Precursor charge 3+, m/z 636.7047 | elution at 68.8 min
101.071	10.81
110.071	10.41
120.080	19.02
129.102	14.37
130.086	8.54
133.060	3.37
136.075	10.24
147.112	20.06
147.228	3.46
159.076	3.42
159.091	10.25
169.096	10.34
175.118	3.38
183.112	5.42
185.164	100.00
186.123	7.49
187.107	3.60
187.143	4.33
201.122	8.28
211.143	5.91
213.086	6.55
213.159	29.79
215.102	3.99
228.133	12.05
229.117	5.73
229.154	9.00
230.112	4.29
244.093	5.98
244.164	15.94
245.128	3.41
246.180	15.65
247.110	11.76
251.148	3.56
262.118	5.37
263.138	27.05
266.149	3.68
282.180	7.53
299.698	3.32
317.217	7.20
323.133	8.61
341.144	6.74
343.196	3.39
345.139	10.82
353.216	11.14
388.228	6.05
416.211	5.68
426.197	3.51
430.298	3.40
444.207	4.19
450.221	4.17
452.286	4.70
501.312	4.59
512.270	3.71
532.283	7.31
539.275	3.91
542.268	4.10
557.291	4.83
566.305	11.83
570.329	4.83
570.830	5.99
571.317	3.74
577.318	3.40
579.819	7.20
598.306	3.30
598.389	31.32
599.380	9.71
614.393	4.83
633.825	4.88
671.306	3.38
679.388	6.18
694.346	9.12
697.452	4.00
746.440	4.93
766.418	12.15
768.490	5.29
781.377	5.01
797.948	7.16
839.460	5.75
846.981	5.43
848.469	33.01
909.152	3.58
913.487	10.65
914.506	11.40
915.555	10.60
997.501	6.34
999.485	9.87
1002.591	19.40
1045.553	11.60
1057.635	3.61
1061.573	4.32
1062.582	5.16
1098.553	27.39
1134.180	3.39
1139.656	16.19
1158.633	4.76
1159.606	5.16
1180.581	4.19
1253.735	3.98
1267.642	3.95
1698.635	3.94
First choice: LVTGADVLHSFAVPALAVK (confidence 99%)
Chemical formula: C89H146N22O24
Precursor mass error: +2.2 ppm
Precursor neutral mass: 1907.092 Da
Termini: one end was not made by the enzyme
Stretches of unproven order: L1-V2, G4-D6, V7-L8, P14-A15
Peak annotations: 147.112 y1 | 246.180 y2 | 317.217 y3 | 430.298 y4 | 598.389 y6 | 299.698 y6^2+ | 697.452 y7 | 768.490 y8 | 915.555 y9 | 1002.591 y10 | 1139.656 y11 | 570.329 y11^2+ | 797.948 y16^2+ | 848.469 y17^2+ | 213.159 b2 | 557.291 b6 | 129.102 y1-H2O | 130.086 y1-NH3 | 229.154 y2-NH3 | 839.460 y17-H2O^2+ | 353.216 b4-H2O | 539.275 b6-H2O | 185.164 a2 | 159.076 internal TG | 169.096 internal PA | 183.112 internal VT-H2O | 187.107 internal DV-CO | 201.122 internal VT | 215.102 internal DV | 230.112 internal TGA | 244.093 internal GAD | 251.148 internal LH | 282.180 internal PAL | 345.139 internal TGAD | 452.286 internal PALAV | 110.071 Imm-H | 120.080 Imm-F | 570.830 y11^2+ isotope

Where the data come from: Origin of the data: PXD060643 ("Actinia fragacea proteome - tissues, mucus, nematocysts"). organism=Actinia fragacea. Experimental condition: extract: SDT buffer protein extract, trypsin digest. Proteolysis was carried out with trypsin. The instrument was Q Exactive HF.